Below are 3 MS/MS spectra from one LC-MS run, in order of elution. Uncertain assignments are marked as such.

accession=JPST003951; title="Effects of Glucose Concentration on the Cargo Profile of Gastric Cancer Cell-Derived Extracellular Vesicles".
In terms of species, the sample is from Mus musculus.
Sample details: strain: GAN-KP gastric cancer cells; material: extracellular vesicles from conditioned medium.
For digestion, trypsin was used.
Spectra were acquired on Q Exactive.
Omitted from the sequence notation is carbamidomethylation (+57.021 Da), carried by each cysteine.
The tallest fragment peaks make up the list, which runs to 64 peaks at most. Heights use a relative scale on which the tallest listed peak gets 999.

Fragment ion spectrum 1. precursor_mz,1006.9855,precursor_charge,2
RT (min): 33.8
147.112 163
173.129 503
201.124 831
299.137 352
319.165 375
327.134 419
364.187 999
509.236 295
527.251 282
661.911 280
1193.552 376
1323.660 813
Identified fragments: [(147.112, "y1"), (173.129, "a2"), (201.124, "b2"), (299.137, "int(YY-CO)"), (327.134, "int(YY)"), (364.187, "b3"), (509.236, "b4-H2O"), (527.251, "b4"), (1193.552, "y10-NH3"), (1323.660, "y11")]
Sequences that fit:
- SLYYYIQQDTKGDYQK	highly likely, 90%

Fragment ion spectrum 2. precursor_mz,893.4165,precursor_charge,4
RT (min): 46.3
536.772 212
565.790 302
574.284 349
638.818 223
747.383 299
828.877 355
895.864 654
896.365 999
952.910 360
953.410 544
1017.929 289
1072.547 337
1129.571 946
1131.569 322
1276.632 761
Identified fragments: [(536.772, "y10²⁺"), (638.818, "y12²⁺"), (747.383, "y7"), (1072.547, "y10"), (1129.571, "y11"), (1276.632, "y12")]
Sequences that fit:
- LFPSGLDQKDM(ox)HGDSEYNIMFGPDICGPGTKK	less likely, 30%
- LFPSGLDQKDMHGDSEYNIM(ox)FGPDICGPGTKK	less likely, 30%
- something else	about even, 40%
Positional isomers that this scan does not fully resolve.

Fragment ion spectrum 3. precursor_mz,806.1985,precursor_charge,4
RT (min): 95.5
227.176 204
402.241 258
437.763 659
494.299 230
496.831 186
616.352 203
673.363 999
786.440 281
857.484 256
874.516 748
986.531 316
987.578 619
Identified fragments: [(227.176, "int(LL)"), (402.241, "b8²⁺"), (437.763, "b9²⁺"), (494.299, "b10²⁺"), (616.352, "y5"), (673.363, "y6"), (786.440, "y7"), (857.484, "y8"), (874.516, "b9"), (986.531, "y9")]
Sequences that fit:
- AHTPIVLAALLLPLCFADYGVEALGEQALR	highly likely, 90%